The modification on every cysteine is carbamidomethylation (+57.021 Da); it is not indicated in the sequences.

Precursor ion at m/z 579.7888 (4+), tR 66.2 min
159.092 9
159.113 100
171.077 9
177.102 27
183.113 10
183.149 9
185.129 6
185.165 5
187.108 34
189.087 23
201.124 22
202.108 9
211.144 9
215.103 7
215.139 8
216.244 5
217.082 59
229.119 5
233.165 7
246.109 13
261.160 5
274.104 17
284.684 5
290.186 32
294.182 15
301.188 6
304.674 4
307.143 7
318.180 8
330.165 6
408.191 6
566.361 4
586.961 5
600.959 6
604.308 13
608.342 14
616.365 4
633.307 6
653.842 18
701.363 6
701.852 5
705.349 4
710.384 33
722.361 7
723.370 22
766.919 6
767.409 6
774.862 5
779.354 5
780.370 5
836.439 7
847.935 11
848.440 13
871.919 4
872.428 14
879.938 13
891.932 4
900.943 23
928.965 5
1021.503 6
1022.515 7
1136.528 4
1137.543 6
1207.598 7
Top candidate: no peptide assigned

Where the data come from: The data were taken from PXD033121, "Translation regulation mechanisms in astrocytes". Sample: Mus musculus. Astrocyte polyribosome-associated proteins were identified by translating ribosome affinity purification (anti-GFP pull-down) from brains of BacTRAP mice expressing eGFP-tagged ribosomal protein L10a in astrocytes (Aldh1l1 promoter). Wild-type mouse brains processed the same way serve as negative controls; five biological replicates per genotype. Proteolysis: trypsin. Mass spectrometer Q Exactive HF, fragmentation HCD.